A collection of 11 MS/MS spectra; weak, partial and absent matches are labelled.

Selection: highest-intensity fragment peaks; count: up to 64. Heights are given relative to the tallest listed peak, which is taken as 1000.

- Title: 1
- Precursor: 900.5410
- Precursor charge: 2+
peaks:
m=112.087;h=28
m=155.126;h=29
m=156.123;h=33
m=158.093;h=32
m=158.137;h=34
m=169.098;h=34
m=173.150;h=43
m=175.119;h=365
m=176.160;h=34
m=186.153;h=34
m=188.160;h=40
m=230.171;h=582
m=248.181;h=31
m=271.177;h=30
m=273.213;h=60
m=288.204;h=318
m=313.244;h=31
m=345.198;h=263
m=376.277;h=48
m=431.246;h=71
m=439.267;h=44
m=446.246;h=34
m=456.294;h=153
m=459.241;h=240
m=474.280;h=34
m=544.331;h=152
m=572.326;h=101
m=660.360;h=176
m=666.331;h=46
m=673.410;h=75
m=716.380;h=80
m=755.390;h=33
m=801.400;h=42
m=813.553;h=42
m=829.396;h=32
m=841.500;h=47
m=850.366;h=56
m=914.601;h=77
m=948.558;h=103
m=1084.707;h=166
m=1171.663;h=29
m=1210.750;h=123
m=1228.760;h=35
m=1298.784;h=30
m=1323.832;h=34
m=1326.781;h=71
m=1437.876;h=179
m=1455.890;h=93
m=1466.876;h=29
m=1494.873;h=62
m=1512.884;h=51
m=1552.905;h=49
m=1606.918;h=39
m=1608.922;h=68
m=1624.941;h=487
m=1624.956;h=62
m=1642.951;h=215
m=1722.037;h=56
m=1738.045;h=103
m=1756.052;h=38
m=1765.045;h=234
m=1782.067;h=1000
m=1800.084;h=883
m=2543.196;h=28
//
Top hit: none found
Neutral mass: 1799.067 Da

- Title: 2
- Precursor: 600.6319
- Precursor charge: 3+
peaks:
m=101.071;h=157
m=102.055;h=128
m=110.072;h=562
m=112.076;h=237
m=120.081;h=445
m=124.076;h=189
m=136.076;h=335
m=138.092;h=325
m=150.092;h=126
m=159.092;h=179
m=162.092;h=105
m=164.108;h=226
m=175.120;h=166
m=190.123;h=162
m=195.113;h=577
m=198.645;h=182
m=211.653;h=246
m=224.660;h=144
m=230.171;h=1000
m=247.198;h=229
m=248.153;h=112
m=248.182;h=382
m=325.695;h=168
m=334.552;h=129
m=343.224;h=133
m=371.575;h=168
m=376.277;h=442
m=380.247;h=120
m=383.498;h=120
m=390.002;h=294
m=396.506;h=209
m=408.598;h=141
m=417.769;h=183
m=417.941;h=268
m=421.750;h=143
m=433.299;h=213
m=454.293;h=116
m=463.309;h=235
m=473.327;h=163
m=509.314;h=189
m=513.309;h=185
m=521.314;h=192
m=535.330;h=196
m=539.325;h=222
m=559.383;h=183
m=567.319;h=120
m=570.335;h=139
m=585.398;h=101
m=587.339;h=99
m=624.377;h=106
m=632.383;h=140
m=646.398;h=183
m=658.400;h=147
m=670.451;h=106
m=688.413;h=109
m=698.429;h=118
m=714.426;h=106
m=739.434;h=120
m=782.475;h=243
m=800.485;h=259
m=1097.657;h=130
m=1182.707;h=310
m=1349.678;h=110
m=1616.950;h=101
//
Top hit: [Acetyl]-M[Oxidation]AMFEQMRANVGK[TMT6plex], less likely, 10% or [Acetyl]-MAMFEQM[Oxidation]RANVGK[TMT6plex], less likely, 10% or [Acetyl]-MAM[Oxidation]FEQMRANVGK[TMT6plex], less likely, 10%
Positional isomers that this scan does not fully resolve.
Neutral mass: 1798.874 Da
Peak labels under the best match:
ion	m/z
immonium Q	101.071
immonium E	102.055
immonium F	120.081
cleaved tag	230.171
y1	376.277
y2	433.299
y4	646.398

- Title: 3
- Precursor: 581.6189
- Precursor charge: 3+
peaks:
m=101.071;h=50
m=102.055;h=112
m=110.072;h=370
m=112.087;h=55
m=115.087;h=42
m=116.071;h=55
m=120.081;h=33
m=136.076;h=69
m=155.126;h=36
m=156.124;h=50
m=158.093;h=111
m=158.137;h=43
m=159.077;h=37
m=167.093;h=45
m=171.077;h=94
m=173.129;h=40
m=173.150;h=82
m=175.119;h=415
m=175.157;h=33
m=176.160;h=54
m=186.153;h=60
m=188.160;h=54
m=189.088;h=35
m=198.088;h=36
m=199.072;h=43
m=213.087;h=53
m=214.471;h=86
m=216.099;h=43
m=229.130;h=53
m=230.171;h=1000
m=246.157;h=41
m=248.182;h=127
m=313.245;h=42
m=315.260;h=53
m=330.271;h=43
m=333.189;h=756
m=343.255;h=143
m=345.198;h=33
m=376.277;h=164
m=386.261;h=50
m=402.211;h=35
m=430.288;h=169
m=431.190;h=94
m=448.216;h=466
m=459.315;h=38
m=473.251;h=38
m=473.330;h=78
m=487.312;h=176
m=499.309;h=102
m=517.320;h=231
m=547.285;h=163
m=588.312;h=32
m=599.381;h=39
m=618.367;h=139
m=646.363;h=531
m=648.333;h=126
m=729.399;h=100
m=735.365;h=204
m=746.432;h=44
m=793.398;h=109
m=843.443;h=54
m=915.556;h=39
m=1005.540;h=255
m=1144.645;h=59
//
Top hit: none found
Neutral mass: 1741.835 Da

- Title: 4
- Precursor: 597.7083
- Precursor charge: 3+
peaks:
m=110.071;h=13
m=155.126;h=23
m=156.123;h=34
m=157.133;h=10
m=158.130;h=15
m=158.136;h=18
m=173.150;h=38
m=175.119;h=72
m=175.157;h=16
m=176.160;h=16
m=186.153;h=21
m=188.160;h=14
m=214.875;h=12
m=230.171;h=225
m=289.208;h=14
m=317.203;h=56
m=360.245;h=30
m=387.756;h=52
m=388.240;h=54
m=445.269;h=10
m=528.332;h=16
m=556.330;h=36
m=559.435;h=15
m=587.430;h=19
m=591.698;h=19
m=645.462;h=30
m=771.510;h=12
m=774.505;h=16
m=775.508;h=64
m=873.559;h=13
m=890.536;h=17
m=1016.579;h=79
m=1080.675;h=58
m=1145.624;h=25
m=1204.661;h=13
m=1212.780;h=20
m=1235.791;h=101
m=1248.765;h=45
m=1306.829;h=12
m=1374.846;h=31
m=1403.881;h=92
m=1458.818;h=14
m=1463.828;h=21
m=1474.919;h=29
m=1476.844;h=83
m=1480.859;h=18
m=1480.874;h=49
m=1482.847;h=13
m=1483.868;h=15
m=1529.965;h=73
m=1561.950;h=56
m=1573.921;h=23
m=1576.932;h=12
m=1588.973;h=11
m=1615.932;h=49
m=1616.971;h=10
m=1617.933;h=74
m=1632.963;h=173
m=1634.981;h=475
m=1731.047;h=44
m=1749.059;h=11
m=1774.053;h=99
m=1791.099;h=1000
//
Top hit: unassigned
Neutral mass: 1790.103 Da

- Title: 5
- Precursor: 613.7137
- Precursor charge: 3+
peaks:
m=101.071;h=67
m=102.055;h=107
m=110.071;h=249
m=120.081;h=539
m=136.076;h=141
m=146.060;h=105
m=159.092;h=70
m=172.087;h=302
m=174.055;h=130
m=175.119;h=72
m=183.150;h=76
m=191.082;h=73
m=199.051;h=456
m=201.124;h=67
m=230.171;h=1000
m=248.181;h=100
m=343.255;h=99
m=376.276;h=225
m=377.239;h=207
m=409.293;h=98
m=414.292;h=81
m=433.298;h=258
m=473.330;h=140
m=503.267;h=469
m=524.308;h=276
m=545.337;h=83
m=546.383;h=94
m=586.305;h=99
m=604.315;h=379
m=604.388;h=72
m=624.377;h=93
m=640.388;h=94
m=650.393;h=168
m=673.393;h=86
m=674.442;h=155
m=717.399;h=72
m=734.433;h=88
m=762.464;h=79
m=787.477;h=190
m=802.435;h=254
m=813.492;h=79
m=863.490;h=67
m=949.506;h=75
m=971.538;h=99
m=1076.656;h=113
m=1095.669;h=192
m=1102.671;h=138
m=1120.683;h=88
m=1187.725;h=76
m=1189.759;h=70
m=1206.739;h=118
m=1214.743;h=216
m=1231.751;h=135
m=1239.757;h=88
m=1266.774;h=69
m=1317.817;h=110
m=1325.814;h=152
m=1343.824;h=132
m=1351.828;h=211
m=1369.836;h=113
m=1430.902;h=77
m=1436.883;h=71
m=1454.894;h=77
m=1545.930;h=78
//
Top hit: not identified
Neutral mass: 1838.119 Da

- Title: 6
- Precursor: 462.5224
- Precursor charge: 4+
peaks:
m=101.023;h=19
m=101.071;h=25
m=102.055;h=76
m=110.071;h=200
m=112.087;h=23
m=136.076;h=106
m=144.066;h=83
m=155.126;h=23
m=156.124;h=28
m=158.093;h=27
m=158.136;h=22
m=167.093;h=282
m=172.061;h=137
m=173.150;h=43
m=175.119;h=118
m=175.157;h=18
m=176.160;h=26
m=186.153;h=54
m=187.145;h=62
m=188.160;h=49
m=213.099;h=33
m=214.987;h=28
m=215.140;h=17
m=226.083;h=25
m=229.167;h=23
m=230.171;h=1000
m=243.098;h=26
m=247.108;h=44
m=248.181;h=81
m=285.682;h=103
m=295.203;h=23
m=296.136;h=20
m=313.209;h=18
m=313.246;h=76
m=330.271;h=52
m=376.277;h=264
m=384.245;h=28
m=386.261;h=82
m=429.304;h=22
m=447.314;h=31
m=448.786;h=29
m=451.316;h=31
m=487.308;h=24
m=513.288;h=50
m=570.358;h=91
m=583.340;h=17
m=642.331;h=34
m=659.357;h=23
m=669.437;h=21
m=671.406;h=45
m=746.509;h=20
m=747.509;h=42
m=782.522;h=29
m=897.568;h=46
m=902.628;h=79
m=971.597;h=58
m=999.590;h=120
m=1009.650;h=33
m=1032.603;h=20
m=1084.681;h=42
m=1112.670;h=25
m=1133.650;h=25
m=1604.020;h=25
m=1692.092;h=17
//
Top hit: unassigned
Neutral mass: 1846.060 Da

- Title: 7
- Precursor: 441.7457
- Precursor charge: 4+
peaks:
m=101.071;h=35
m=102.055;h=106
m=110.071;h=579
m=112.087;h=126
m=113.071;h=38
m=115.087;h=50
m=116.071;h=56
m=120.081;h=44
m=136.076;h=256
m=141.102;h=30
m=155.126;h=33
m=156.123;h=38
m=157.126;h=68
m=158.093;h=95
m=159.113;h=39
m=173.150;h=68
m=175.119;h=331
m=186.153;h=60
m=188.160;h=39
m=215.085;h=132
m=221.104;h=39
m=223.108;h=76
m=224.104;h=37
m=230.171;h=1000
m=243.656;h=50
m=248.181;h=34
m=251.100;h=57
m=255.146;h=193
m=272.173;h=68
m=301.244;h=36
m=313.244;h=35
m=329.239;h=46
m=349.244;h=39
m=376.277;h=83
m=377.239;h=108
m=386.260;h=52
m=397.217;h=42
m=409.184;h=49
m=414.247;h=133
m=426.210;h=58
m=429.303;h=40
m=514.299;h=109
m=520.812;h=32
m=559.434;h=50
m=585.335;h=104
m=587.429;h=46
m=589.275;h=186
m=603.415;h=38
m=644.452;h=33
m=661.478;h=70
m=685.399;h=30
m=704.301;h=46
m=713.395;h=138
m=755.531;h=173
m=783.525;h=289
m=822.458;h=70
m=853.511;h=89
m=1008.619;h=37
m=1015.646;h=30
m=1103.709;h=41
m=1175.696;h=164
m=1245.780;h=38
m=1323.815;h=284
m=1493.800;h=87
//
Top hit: none found
Neutral mass: 1762.954 Da

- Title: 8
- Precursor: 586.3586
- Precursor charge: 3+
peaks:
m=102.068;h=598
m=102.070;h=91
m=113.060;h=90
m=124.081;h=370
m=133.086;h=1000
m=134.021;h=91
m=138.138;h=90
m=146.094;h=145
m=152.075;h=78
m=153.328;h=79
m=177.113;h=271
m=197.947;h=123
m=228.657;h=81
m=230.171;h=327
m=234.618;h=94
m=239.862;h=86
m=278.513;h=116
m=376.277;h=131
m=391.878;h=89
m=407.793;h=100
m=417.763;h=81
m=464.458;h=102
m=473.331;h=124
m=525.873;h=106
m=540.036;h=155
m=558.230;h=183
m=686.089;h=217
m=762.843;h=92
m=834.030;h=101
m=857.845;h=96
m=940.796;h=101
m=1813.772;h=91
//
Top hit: none found
Neutral mass: 1756.054 Da

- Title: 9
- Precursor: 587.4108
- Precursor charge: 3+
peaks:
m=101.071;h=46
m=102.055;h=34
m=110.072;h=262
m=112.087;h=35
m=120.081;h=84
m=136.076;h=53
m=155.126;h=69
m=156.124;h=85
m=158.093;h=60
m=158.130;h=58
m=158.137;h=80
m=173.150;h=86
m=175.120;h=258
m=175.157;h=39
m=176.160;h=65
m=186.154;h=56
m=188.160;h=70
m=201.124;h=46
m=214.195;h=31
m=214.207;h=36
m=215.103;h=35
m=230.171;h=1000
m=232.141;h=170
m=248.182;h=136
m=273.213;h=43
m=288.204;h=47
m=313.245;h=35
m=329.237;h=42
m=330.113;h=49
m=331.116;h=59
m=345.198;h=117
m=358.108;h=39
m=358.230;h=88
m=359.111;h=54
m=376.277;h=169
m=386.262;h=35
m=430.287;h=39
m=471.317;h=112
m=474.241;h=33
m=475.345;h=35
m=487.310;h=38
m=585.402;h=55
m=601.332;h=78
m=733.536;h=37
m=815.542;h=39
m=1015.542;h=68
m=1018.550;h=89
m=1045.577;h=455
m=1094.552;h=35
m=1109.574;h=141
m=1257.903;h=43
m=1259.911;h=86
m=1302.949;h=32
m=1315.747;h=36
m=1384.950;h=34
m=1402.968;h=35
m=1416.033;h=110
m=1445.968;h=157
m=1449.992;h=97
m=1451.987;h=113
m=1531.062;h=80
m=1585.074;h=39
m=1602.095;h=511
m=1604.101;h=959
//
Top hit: [TMT6plex]-DIK[TMT6plex]IVK[TMT6plex]K[TMT6plex], about even, 60%
Neutral mass: 1759.211 Da
Peak labels:
ion	m/z
cleaved tag	230.171
b1	345.198
y1	376.277
a2	430.287
y2	733.536
b3	815.542
y5	1302.949
b6	1384.950
y6	1416.033

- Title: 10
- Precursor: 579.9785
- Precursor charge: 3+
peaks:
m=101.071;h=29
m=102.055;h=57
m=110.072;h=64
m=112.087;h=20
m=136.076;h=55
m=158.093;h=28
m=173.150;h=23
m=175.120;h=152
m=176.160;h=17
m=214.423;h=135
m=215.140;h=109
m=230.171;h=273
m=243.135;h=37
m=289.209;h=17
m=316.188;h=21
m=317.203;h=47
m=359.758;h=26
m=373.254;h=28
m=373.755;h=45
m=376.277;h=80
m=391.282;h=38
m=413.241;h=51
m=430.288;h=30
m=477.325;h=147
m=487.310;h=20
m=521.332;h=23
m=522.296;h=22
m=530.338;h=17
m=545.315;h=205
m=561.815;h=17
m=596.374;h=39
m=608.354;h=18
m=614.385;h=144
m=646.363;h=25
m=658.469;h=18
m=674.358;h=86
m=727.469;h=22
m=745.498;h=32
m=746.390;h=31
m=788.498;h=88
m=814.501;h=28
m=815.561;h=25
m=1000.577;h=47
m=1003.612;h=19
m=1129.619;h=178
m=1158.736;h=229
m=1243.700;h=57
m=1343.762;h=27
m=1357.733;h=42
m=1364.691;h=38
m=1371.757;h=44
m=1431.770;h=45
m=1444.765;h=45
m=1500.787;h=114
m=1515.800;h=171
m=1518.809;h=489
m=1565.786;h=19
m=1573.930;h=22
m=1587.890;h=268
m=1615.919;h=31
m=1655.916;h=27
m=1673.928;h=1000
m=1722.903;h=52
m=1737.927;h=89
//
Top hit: [TMT6plex]-SLDEM[Oxidation]EK[TMT6plex]QQR, highly likely, 90%
Elemental formula: C66[13C]8H126N18[15N]2O25S
Error: +0.2 ppm
Cleavages seen: 6 of 9
Neutral mass: 1736.914 Da
Peak labels:
ion	m/z
immonium Q	101.071
immonium E	102.055
immonium R-NH3	112.087
y1-NH3	158.093
y1	175.120
cleaved tag	230.171
a1	289.209
b1	317.203
b2	430.288
b3	545.315
a4	646.363
b4	674.358
y4	788.498
y6-CH4SO	1000.577
y7-CH4SO	1129.619
b7-CH4SO	1243.700
y9-CH4SO	1357.733
b8-CH4SO	1371.757
p	1737.927

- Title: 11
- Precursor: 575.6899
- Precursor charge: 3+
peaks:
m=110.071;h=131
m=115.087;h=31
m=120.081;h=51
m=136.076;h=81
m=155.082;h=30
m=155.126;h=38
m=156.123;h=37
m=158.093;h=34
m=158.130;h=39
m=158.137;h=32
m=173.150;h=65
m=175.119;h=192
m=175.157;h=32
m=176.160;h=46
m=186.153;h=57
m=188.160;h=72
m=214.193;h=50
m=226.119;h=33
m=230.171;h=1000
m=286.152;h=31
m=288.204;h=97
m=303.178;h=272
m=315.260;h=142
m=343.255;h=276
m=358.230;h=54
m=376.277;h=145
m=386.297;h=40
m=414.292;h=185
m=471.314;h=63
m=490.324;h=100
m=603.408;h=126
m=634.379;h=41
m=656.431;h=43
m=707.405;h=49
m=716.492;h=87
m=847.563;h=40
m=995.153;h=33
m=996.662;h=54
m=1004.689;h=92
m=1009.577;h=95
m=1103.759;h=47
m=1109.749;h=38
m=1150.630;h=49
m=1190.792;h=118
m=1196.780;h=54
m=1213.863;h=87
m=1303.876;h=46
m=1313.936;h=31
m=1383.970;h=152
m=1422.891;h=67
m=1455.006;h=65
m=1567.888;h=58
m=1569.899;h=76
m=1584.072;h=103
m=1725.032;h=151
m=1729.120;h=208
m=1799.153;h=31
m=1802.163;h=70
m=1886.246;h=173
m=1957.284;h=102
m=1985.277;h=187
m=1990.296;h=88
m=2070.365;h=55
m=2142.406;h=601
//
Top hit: [TMT6plex]-LFLLPHK[TMT6plex]DQR, almost certain, 99%
Elemental formula: C75[13C]8H135N19[15N]2O18
Error: -1.4 ppm
Cleavages seen: 6 of 9
Neutral mass: 1724.048 Da
Peak labels:
ion	m/z
immonium H	110.071
immonium F	120.081
y1-NH3	158.093
y1	175.119
cleaved tag	230.171
y2-NH3	286.152
y2	303.178
a1	315.260
b1	343.255
b2	490.324
b3	603.408
int(PHK[TMT6plex]D)	707.405
b4	716.492
y6	1009.577
b8	1422.891

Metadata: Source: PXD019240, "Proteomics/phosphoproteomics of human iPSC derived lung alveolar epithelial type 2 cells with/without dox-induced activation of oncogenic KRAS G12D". Material from Homo sapiens was analysed. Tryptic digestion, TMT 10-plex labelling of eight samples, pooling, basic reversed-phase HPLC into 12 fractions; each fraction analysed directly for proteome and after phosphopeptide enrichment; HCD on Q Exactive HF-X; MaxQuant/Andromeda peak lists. Peptides were produced with trypsin as the protease. Instrument: Q Exactive HF-X. These are deconvoluted peaks, so an ion of higher charge, the precursor included, can appear at its 1+ m/z.